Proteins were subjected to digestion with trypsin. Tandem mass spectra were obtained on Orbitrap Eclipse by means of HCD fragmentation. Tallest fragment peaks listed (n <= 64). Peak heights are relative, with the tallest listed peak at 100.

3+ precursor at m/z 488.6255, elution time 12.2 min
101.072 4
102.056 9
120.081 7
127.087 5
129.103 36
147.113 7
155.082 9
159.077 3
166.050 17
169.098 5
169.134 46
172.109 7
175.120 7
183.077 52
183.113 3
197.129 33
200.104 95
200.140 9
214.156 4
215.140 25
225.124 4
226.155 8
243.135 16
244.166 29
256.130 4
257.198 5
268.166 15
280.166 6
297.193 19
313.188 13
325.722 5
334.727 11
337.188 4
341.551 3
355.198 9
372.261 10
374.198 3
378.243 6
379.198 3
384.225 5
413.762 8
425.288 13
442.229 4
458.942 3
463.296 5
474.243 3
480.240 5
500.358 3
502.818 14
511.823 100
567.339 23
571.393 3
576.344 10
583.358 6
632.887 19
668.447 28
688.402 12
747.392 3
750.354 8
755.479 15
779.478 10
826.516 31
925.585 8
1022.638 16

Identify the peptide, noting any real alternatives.
AQLEPVASPAKKPK
P(correct): 0.99
Close rivals: none close

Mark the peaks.
y(1)+ at 147.11; y(2)+ at 244.17; y(3)+ at 372.26; y(4)+ at 500.36; y(5)+ at 571.39; y(6)+ at 668.45; y(6)++ at 334.73; y(7)+ at 755.48; y(7)++ at 378.24; y(8)+ at 826.52; y(8)++ at 413.76; y(9)+ at 925.59; y(9)++ at 463.30; y(10)+ at 1022.64; y(10)++ at 511.82; y(11)++ at 576.34; y(12)++ at 632.89; b(2)+ at 200.10; b(3)+ at 313.19; b(4)+ at 442.23; y(1)-H2O+ at 129.10; y(2)-H2O+ at 226.16; y(10)-H2O++ at 502.82; y(11)-H2O++ at 567.34; y(13)-NH3++ at 688.40; b(2)-NH3+ at 183.08; a(2)+ at 172.11; internal AS at 159.08; internal PA at 169.10; internal PV-CO at 169.13; internal PV at 197.13; internal AK at 200.14; internal LE-CO at 215.14; internal LE-H2O at 225.12; internal LE at 243.14; internal ASP at 256.13; internal KK at 257.20; internal PVA at 268.17; internal PAK at 297.19; internal PVAS at 355.20; internal SPAK at 384.23; internal PAKK at 425.29; Q immonium at 101.07; E immonium at 102.06

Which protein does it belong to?
Plectin (PLEC, Q15149), residues 1428 to 1441.

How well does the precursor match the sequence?
+2.7 ppm, based on a calculated m/z of 488.6242.

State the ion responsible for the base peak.
The identity of the m/z 511.823 peak is y(10)++: the last 10 residues (PVASPAKKPK), charge 2+.

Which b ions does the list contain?
b2, b3 and b4.